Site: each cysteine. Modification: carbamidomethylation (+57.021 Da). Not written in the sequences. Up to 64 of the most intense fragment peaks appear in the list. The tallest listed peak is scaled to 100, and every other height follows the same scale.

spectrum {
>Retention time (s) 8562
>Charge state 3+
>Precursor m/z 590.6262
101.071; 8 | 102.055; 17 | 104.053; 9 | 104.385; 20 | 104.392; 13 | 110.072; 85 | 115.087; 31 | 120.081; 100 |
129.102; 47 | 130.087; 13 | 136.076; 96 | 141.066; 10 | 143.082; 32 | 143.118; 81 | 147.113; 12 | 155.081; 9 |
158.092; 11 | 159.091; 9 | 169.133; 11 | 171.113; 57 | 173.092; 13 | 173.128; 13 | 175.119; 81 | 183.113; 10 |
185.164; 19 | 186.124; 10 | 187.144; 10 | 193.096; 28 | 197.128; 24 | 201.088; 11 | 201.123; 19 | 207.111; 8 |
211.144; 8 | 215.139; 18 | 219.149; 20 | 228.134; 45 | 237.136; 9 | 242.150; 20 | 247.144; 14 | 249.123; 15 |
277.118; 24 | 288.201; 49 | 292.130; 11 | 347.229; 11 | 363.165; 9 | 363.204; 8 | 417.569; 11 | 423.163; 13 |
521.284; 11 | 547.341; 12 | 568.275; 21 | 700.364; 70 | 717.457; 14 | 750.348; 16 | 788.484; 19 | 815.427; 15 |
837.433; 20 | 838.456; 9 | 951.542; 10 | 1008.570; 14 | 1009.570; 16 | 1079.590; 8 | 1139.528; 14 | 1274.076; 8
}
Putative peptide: AAVFELGMNHPGEIER
Assignment confidence: probable, 90%
PTMs: none | Molecular formula: C77H120N22O24S | Precursor error: +0.1 ppm | From protein: Multifunctional fusion protein (murE, A0ABR4R9Y4) | Position in protein: 641-656 | Species: Bordetella bronchiseptica | Order taken from the database: F4-L6, G7-H10, P11-E15
Peak labels: 175.119 -> y1, 700.364 -> y6, 1139.528 -> y10, 143.082 -> b2, 242.150 -> b3, 158.092 -> y1-NH3, 115.087 -> a2, 102.055 -> Imm-E, 104.053 -> Imm-M, 110.072 -> Imm-H, 120.081 -> Imm-F

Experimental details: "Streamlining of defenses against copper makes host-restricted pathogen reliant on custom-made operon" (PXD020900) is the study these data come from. Sample origin: Bordetella bronchiseptica. Sample details: material: cells; medium: Stainer-Scholte medium. Digestion was done with trypsin. The mass spectrometer used for acquisition was Q Exactive.